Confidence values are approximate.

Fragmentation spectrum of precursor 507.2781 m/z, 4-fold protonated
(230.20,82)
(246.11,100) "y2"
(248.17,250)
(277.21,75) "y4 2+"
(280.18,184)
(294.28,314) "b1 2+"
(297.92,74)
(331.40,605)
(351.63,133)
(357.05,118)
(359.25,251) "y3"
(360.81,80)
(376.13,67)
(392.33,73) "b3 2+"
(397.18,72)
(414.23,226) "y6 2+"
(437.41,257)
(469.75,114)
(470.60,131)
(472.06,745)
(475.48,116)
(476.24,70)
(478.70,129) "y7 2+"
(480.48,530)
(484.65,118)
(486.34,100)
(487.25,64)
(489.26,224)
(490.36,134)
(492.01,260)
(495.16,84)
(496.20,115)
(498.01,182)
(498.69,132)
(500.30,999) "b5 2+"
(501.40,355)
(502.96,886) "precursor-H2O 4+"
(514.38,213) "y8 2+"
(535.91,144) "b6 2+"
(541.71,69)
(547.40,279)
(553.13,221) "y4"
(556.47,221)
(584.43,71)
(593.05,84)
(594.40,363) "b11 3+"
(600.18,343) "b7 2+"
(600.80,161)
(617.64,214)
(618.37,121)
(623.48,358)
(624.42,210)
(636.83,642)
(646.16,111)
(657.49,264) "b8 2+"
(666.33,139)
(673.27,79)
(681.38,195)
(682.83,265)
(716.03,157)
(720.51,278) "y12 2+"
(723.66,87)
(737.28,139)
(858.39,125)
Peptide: [TMT6plex]-K[TMT6plex]PVTDAENC[Carbamidomethyl]H[Carbamidomethyl]LAR (probable, 90%)
Modified residues: a TMT 6/10/11-plex tag on the N-terminus, a TMT 6/10/11-plex tag on K1, carbamidomethylation on C9 and carbamidomethylation on H10 | Elemental formula: C80[13C]8H146N24[15N]2O26S | Precursor mass error: +0.1 ppm | Share of listed intensity explained: 35% | Organism: Bos taurus

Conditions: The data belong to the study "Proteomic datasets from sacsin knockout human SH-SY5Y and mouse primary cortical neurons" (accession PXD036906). In terms of species, the sample is from Mus musculus. Digestion: trypsin. Fragmentation was carried out by CID. Fragments were measured at unit resolution, so match them within 0.5 m/z.